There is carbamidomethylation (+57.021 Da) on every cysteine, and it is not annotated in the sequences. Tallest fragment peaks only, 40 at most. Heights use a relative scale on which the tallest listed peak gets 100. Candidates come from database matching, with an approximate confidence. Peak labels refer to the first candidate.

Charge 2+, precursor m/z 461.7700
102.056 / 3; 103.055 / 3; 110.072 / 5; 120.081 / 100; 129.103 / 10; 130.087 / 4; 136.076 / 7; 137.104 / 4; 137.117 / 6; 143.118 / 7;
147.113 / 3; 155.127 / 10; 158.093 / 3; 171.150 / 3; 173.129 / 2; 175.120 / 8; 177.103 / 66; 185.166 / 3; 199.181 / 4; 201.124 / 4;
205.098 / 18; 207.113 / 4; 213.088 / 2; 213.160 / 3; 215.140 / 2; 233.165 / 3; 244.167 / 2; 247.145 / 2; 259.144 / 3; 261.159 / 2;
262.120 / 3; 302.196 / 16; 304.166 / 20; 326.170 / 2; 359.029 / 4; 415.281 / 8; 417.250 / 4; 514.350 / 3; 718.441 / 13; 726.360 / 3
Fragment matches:
155.127: y1 +K[Label:13C(6)15N(2)]
302.196: y2 +F
415.281: y3 +L
514.350: y4 +V
718.441: y6 +GF
205.098: b2 +GF
262.120: b3 +G
137.117: y1-H2O
177.103: a2
185.166: internal VL-CO
213.160: internal VL
233.165: internal LF-CO
247.145: internal FV
261.159: internal LF
304.166: internal GFV
417.250: internal GFVL
120.081: imm(F)
Putative peptide: GFGFVLFK[Label:13C(6)15N(2)]
P(correct): 99%
Other contenders: nothing close
Mass error: +5.5 ppm
Bond coverage: 6 of 7
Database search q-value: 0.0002
Measured neutral mass: 921.525 Da
Residues the ladder does not order: G1-F2

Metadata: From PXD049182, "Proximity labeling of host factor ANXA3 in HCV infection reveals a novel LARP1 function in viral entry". Conditions of this sample: organism: Homo sapiens; hepatitis C virus; strain: Huh7.5; material: cell lysate streptavidin pull-down; extract: biotinylated proteins, streptavidin enrichment, in-gel trypsin digest. For digestion, trypsin was used. Instrument: Q Exactive; fragmentation: HCD.